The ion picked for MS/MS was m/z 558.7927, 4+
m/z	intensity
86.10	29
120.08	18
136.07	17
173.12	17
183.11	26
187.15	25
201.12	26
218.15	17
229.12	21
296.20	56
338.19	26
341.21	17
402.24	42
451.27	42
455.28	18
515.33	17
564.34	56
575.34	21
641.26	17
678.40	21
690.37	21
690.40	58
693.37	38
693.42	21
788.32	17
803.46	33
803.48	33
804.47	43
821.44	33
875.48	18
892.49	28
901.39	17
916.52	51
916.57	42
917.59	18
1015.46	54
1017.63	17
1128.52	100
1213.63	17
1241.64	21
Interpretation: INLLSHDYGDIVAQELLYR (fairly high)
Chemical formula: C101H158N26O31; Calculated mass: 2231.1586 Da; Mass error: -7.6 ppm; Intensity explained: 34%; Bonds covered: 7 of 18; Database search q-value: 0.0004; Protein match: Mesoderm-specific transcript homolog protein (MEST, Q5EB52); Protein positions: 141-159; Taxon: Homo sapiens; Residues the ladder does not order: I1-H6, D7-D10, Q14-E15, L17-R19
Matched peaks: 1128.52 b10; 564.34 y4; 451.27 y3; 803.46 y6-H2O; 821.44 y6; 86.10 imm L/I; 892.49 y7; 338.19 y5-H2O^2; 1241.64 b11; 678.40 b6; 1213.63 a11

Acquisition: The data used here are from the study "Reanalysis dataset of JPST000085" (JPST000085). The sample was sourced from Homo sapiens. Deep single-shot proteome profiling of a human induced pluripotent stem cell line using a two-meter monolithic silica C18 capillary column without prefractionation. There are no experimental groups; runs appear to be repeated analyses of three samples. Conditions of this sample: strain: 585A1 induced pluripotent stem cell line; material: cells. Proteins were subjected to digestion with trypsin. Instrument of acquisition: TripleTOF 5600.